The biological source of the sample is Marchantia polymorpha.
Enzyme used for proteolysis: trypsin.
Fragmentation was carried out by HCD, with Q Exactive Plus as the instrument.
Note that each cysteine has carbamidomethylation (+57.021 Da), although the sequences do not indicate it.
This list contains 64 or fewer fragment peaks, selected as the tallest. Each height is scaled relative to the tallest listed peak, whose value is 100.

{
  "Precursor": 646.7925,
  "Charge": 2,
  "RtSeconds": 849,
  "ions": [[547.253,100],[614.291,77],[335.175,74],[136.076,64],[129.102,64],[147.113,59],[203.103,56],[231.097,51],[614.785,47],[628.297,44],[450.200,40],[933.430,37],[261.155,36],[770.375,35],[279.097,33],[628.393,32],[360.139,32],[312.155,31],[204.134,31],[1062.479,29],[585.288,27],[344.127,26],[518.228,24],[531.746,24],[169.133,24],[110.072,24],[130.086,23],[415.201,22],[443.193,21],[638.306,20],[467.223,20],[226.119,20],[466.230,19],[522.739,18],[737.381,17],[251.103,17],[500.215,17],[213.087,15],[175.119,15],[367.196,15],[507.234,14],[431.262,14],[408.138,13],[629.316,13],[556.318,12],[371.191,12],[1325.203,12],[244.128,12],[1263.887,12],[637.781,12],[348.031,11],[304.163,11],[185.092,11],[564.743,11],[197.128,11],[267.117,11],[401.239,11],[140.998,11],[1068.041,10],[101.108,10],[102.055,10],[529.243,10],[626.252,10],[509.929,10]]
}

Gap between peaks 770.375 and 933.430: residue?
Taking the difference yields 163.055, in agreement with tyrosine (Y), residue mass 163.063.

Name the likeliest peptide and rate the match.
TEEYSHDAVNK
Confidence in the match: almost certain, 99%
Competing matches: none

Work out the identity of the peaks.
y1 +K	147.113
y2 +N	261.155
y4 +AV	431.262
y7 +SHD	770.375
y8 +Y	933.430
y8^2+	467.223
y9 +E	1062.479
y9^2+	531.746
b2 +TE	231.097
b3 +E	360.139
y1-H2O	129.102
y1-NH3	130.086
y2-NH3	244.128
y9-H2O^2+	522.739
b2-H2O	213.087
a2	203.103
parent-H2O^2+	637.781
K immonium	101.108
E immonium	102.055
H immonium	110.072
Y immonium	136.076

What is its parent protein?
Alkaline/neutral invertase (AXG93_3960s1420, A0A176VIV6), residues 512 to 522; number of other genes with the same peptide: 1.